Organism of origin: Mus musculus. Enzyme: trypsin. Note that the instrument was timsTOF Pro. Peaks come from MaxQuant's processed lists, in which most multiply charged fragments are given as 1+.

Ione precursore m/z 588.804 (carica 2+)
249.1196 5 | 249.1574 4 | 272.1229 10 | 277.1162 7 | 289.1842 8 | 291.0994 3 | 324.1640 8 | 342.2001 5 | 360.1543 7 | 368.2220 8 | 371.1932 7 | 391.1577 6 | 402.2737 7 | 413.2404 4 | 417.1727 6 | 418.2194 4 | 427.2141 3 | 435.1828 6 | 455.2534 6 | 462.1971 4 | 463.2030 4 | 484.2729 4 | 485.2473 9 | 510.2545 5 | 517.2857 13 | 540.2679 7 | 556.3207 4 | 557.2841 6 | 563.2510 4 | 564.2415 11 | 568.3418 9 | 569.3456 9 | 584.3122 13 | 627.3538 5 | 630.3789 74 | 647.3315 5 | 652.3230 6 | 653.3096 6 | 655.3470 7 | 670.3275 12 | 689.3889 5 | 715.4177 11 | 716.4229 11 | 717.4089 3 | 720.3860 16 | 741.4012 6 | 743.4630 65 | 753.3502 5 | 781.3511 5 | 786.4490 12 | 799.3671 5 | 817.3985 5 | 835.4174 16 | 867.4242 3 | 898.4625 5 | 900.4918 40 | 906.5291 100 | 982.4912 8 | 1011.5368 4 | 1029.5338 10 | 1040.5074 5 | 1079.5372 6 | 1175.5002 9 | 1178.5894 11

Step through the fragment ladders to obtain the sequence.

The precursor ion (m/z 588.804, charge 2+) has a neutral mass of 1175.593 Da.

Beginning at water plus a proton (19.018), read the y ions from the C-terminus:
y? 368.2220: +349.2042 = a stretch that the mass alone does not identify
y? 455.2534: +87.0314 = S
y? 568.3418: +113.0884 = L/I
y? 715.4177: +147.0759 = F
y? 786.4490: +71.0313 = A
y? 900.4918: +114.0428 = N
y? 1029.5338: +129.0420 = E
The gap from the last y ion to the whole peptide (MH+) is 147.07, which corresponds to F

b series | from N-terminus | start H+ (1.007):
b2 277.1162: +276.1089 = a mass that would fit E + F
b3 391.1577: +114.0415 = N
b4 462.1971: +71.0394 = A

So far the sequence reads FENAFLS(349.2042 Da), with masses in place of the unread parts. L = Leu or Ile.

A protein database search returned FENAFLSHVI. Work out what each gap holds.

HVI accounts for the 349.2042 gap (calc. 349.211).
Peptide mass: 1175.598 Da (calculated).

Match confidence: confident, 99%
Fragment matches: y8 = 900.4918; y7 = 786.4490; y6 = 715.4177; y9 = 1029.5338; y5 = 568.3418; y3 = 368.2220; b2 = 277.1162; b3 = 391.1577; y4 = 455.2534; a2 = 249.1196; b4 = 462.1971; y9-H2O = 1011.5368